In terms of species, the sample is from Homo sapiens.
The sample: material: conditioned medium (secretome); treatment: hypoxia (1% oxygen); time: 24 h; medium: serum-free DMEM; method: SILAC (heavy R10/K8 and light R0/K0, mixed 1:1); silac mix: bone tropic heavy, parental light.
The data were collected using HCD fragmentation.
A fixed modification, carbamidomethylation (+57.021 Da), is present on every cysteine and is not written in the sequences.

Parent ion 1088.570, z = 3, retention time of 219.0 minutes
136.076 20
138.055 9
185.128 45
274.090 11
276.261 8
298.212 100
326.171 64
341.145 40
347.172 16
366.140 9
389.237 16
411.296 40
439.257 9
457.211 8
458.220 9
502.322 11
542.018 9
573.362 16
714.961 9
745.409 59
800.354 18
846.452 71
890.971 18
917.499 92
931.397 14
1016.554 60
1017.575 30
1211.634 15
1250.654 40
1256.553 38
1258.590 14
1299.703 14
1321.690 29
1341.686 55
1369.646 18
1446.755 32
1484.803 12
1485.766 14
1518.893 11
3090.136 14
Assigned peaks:
389.237: y3
502.322: y4
573.362: y5
745.409: y7
846.452: y8
917.499: y9
1016.554: y10
1250.654: y12
1321.690: y13
185.128: b2
298.212: b3
411.296: b4
1341.686: b12
1369.646: y25-H2O^2
326.171: int. PLD
341.145: int. PQD
439.257: int. PLDL
457.211: int. MPLD
136.076: imm. Y
Proposed peptide: AILLPQDPSFQMPLDLYAYAVATGDALLEK - 0.90
Modified residues: none
Formula: C151H235N33O45S
Monoisotopic mass: 3262.6836 Da
Explained intensity: 71%
Cleavages seen: 13 of 29